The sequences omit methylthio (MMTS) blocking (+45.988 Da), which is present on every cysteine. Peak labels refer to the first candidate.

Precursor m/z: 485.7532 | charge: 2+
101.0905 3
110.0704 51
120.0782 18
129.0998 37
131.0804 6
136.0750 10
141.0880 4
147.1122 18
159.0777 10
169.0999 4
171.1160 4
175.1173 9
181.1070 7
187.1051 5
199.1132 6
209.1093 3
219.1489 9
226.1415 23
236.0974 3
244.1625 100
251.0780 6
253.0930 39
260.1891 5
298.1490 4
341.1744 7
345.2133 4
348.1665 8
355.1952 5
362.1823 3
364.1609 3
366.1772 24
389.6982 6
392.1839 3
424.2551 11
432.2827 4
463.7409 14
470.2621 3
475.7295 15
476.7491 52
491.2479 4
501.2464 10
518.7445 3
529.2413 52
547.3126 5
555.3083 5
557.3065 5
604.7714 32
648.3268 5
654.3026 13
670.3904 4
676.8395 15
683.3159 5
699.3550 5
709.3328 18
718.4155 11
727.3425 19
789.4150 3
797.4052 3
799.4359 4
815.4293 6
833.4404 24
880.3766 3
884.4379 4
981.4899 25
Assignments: 147.1122 y1, 244.1625 y2, 345.2133 y3, 718.4155 y6, 833.4404 y7, 253.0930 b2, 366.1772 b3, 529.2413 b4, 727.3425 b6, 424.2551 y4-H2O, 815.4293 y7-H2O, 348.1665 b3-H2O, 709.3328 b6-H2O, 501.2464 a4, 476.7491 prec-H2O++, 392.1839 int(DLY), 110.0704 imm. H, 136.0750 imm. Y
Sequence: HDLYPTPK
P(correct): 0.99
Molecular formula: C45H67N11O13 | Precursor mass error: -0.1 ppm | Backbone bonds with an ion: 7 of 7 | Stretches of unproven order: none

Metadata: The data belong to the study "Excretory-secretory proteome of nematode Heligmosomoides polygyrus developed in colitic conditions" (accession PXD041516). Taxonomy: Heligmosomoides polygyrus bakeri. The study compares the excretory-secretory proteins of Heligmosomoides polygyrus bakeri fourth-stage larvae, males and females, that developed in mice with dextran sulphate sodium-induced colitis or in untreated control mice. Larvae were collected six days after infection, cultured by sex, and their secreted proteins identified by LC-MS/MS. Sample details: material: excretory-secretory products; time: L4 stage (6 days post infection). The enzyme used for digestion was trypsin. The instrument in this experiment was LTQ Orbitrap Elite.